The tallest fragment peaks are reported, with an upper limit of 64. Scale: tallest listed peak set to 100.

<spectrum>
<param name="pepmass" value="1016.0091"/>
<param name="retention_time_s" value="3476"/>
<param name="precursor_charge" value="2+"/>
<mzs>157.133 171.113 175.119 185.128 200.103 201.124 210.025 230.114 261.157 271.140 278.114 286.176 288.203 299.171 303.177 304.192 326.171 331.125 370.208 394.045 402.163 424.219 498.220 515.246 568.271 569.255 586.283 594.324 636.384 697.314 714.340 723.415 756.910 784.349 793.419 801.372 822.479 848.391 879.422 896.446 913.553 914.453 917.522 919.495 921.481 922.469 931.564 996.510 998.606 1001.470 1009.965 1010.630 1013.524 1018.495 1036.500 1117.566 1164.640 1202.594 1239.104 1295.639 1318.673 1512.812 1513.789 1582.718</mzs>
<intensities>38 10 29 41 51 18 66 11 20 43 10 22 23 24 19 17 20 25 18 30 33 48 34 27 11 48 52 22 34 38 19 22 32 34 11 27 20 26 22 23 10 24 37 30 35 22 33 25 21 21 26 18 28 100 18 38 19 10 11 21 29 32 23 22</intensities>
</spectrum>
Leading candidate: ALTDNAQSLVN[Ammonia-loss]GAAQAVYNK 75%
Neutral mass: 2030.004 Da
Matched peaks:
y10: 1018.495
b6: 586.283
internal AQ: 200.103
b6-NH3: 569.255
y3: 424.219
internal AAQ: 271.140
b2: 185.128
a2: 157.133
y11: 1117.566
b7-NH3: 697.314
y9: 921.481
b5-NH3: 498.220
b8-NH3: 784.349
internal TDNA: 402.163
b10: 1013.524
b8: 801.372
b5: 515.246
internal TDN: 331.125
b9: 914.453
internal QAV: 299.171
b9-H2O: 896.446
b3: 286.176
y5: 594.324
y10-NH3: 1001.470
y2: 261.157
b7: 714.340
internal AQAV: 370.208
internal SL: 201.124
b6-H2O: 568.271
y7: 793.419
internal AV: 171.113
internal YN: 278.114

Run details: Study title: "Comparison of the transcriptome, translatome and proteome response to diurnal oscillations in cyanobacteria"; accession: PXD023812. organism=Synechocystis sp. PCC 6803 substr. GT-I. Conditions of this sample: strain: PCC 6803 substrain GT-I; material: cells; medium: BG-11; setting: turbidostat photobioreactor, artificial day-night light regime, 7% CO2. Peptides were produced with trypsin as the protease. Fragmentation was carried out by HCD, with Q Exactive HF as the instrument.